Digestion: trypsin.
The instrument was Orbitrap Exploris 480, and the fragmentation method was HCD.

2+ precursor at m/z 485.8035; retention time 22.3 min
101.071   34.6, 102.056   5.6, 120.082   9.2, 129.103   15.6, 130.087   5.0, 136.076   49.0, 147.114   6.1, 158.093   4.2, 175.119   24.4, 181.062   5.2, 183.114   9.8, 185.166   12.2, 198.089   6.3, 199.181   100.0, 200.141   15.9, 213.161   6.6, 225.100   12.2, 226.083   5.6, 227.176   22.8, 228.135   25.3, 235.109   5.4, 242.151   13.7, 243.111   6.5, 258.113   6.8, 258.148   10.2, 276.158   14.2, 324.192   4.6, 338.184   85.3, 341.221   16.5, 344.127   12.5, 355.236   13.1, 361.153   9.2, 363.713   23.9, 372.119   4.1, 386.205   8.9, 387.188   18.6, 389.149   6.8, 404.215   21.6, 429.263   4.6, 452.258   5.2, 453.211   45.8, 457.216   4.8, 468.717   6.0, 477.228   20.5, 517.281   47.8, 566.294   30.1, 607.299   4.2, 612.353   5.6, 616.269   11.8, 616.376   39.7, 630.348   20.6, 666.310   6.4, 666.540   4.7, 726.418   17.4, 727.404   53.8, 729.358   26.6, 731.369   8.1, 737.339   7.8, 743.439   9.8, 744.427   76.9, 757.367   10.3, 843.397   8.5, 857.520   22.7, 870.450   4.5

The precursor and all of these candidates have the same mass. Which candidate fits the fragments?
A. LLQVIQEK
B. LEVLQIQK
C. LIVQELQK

LLQVIQEK, choice A.

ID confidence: high, 98%
Ions assigned:
147.11: y1
276.16: y2
404.22: y3
616.38: y5
744.43: y6
857.52: y7
429.26: y7^2
227.18: b2
355.24: b3
129.10: y1-18
130.09: y1-17
258.15: y2-18
386.21: y3-18
387.19: y3-17
726.42: y6-18
727.40: y6-17
363.71: y6-18^2
199.18: a2
341.22: LQV internal
101.07: immonium Q
102.06: immonium E